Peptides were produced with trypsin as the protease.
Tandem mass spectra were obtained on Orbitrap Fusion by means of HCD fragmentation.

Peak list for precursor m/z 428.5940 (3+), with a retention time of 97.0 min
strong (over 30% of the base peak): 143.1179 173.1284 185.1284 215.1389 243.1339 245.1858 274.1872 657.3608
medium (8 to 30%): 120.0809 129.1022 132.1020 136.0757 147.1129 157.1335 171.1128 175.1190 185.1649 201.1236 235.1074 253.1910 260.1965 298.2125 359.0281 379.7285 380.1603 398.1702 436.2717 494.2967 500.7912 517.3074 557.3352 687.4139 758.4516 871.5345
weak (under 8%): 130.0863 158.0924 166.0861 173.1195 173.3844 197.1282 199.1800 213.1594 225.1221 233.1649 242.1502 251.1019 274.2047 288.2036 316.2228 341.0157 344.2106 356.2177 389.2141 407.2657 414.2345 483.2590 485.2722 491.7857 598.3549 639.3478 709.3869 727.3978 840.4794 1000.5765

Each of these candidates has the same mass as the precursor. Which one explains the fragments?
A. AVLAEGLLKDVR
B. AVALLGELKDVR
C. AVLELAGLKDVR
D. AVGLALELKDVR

Final answer: C, AVLELAGLKDVR.

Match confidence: 99%
Explained peaks:
a2 143.1179
y1-NH3 158.0924
b2 171.1128
y1 175.1190
internal-LAG 242.1502
y2 274.1872
y6²⁺ 344.2106
internal-LEL 356.2177
y7²⁺ 379.7285
y3 389.2141
internal-GLKD 414.2345
y8²⁺ 436.2717
y9-H2O²⁺ 491.7857
y9²⁺ 500.7912
y4 517.3074
y10²⁺ 557.3352
y11-NH3²⁺ 598.3549
y6 687.4139
y7 758.4516
y8 871.5345
y9 1000.5765